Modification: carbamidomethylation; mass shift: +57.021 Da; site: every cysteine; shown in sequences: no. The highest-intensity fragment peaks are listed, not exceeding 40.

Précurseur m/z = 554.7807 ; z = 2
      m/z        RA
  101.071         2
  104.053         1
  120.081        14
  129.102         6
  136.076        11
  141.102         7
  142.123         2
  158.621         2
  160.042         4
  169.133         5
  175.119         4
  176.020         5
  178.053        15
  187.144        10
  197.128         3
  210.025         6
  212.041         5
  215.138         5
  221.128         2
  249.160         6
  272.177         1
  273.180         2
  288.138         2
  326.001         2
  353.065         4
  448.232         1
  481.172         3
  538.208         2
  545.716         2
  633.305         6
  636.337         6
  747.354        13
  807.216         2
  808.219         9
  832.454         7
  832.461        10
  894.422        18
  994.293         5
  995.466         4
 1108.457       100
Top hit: LTFNGQWSR
Chance of being right: 99%
PTMs: none
Formula: C50H73N15O14
Calculated monoisotopic mass: 1107.5461 Da
Mass error: +0.6 ppm
Bonds covered: 6 of 8
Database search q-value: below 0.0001
Organism: Escherichia coli
Precursor neutral mass: 1107.547 Da
Order not fixed by the main ion series: G5-Q6, W7-S8
Matched peaks: immonium Q at 101.071; immonium F at 120.081; y1+ at 175.119; a2+ at 187.144; b2-H2O+ at 197.128; b2+ at 215.138; y3+ at 448.232; y5+ at 633.305; y6+ at 747.354; y7+ at 894.422; y8+ at 995.466

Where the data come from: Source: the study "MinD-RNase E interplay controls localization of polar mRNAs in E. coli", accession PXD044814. The sample was sourced from Escherichia coli. The sample: strain: chi1488 (minicell-producing); material: minicells (cell poles); extract: anti-GFP pull-down of MS2-GFP-bound RNA, on-bead tryptic digest. Protein digestion was performed with trypsin. Acquired on Q Exactive Plus. Fragment m/z values are singly charged equivalents where a charge could be assigned, and as recorded otherwise.